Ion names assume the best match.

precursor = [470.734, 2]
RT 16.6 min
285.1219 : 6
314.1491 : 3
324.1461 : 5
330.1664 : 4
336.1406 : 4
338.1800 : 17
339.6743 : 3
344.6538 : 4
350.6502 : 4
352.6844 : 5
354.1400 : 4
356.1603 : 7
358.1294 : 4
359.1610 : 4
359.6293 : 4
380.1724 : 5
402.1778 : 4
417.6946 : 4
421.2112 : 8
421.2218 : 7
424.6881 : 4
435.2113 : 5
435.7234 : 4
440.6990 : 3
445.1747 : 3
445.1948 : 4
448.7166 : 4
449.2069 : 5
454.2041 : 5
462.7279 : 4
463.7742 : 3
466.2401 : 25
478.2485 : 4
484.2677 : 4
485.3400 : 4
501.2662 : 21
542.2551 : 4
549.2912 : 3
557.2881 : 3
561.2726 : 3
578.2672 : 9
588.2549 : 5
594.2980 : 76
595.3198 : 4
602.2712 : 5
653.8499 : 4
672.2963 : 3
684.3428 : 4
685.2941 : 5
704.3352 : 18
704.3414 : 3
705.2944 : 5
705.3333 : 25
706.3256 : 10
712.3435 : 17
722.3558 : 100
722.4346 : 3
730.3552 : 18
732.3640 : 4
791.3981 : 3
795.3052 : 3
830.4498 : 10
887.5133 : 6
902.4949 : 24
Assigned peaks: 338.1800 [y2], 466.2401 [y3], 594.2980 [y4], 722.3558 [y5], 435.2113 [y6(2+)], 705.3333 [y5-NH3]
Top candidate: AFQQQYR, 99%
Modifications: none
Calculated mass: 939.4563 Da
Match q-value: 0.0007
From protein: EcsC family protein (CCNA_01786, A0A0H3CAB3)
Organism: Caulobacter vibrioides

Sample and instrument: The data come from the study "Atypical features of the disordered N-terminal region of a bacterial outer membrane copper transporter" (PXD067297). Biological source: Caulobacter vibrioides NA1000. Conditions of this sample: strain: NA1000; medium: PYE. Digestion: trypsin. Recorded on timsTOF Pro.